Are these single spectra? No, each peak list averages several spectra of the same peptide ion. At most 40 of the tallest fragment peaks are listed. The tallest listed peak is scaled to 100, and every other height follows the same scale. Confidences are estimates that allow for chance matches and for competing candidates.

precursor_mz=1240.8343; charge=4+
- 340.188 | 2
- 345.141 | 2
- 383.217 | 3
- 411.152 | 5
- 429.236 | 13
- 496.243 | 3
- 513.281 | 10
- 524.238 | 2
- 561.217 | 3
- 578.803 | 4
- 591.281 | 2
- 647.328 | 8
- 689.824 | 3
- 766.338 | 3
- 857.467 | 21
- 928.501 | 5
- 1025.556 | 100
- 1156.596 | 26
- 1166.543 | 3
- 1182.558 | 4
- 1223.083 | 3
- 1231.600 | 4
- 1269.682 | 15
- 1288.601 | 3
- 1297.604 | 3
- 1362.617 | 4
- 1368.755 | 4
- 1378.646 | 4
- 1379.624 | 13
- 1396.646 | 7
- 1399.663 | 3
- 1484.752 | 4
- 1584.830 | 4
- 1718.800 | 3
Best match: QSPDINQGVDRADPLEQGAGDQGLMFGYATN(deam)ETDVLMPAPITYAHR
Certainty: 0.55
Assigned peaks: 340.19 (int PLE), 383.22 (y(3)+), 411.15 (b(4)-NH3+), 429.24 (y(7)++), 513.28 (y(9)++), 524.24 (b(5)-NH3+), 578.80 (y(10)++), 647.33 (y(5)+), 689.82 (b(13)-H2O++), 766.34 (b(7)-NH3+), 857.47 (y(7)+), 928.50 (y(8)+), 1025.56 (y(9)+), 1156.60 (y(10)+), 1223.08 (b(24)-NH3++), 1269.68 (y(11)+), 1288.60 (b(25)-NH3++), 1368.76 (y(12)+), 1378.65 (b(13)-H2O+), 1379.62 (b(13)-NH3+), 1396.65 (b(13)+), 1584.83 (y(14)+), 1718.80 (b(16)-NH3+)

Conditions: The sample analysed here came from Escherichia coli. Precursors were fragmented using HCD.